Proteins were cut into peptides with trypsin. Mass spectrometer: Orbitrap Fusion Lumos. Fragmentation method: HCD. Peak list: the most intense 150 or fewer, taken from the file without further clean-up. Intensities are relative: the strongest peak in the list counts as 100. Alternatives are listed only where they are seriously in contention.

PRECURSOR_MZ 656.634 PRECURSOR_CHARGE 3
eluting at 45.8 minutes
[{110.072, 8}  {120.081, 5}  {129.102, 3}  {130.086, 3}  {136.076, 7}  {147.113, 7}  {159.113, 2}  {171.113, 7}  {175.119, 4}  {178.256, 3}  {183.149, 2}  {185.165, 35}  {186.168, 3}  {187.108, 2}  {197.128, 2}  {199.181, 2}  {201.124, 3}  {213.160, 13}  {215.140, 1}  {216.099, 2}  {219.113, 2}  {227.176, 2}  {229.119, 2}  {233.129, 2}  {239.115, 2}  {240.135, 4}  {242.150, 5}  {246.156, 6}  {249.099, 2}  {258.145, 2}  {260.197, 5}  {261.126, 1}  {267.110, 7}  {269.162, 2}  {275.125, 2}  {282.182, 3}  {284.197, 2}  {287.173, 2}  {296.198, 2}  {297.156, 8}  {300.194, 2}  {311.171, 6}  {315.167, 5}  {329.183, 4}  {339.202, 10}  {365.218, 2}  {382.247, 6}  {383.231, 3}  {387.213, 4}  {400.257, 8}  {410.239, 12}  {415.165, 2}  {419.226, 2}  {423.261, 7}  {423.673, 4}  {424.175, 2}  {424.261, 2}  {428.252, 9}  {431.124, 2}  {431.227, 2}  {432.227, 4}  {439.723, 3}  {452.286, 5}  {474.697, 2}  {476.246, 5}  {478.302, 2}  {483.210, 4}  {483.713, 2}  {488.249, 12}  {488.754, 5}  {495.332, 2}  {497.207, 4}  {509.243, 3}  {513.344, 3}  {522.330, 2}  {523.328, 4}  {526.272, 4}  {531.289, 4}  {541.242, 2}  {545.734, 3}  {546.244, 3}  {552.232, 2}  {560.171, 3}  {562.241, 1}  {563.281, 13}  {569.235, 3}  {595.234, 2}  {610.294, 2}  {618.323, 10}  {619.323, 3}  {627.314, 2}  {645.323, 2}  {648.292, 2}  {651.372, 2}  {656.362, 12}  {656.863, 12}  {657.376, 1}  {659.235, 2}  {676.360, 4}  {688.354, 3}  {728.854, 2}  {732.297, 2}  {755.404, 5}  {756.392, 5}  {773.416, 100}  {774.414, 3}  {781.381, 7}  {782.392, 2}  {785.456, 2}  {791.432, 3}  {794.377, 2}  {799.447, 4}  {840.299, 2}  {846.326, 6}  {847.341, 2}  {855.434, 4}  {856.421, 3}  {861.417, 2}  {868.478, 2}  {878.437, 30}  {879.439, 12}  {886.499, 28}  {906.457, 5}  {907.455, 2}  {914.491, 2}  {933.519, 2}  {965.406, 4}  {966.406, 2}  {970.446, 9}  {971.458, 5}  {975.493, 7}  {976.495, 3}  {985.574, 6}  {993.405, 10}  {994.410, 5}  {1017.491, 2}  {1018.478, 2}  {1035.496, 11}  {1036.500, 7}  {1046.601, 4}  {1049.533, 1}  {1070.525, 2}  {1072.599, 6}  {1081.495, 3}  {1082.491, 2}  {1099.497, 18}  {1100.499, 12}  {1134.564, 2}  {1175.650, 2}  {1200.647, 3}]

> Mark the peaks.
175.12 y1, 246.16 y2, 432.23 y4, 531.29 y5, 618.32 y6, 781.38 y7, 878.44 y8, 439.72 y8++, 975.49 y9, 488.25 y9++, 569.24 b4, 732.30 b5, 846.33 b6, 423.67 b6++, 993.41 b7, 497.21 b7++, 545.73 b8++, 861.42 y8-NH3, 610.29 y11-NH3++, 415.17 b6-NH3++, 965.41 a7, 552.23 internal HHYN, 562.24 internal HYNF, 110.07 H immonium, 120.08 F immonium, 136.08 Y immonium, 424.18 b6++ isotope, 488.75 y9++ isotope, 619.32 y6 isotope, 879.44 y8 isotope, 966.41 a7 isotope, 976.50 y9 isotope, 994.41 b7 isotope

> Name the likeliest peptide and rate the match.
YMHHYNFPPYSVGEAR
Estimated probability: 99%
Other candidates: -

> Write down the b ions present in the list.
b4, b5, b6, b7 and b8.

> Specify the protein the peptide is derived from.
Polyribonucleotide nucleotidyltransferase (pnp, Q2RJL9), residues 392 to 407; number of other genes with the same peptide: 1.

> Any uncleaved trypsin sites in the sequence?
No missed cleavages.

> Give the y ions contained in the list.
y1, y2, y4, y5, y6, y7, y8 and y9.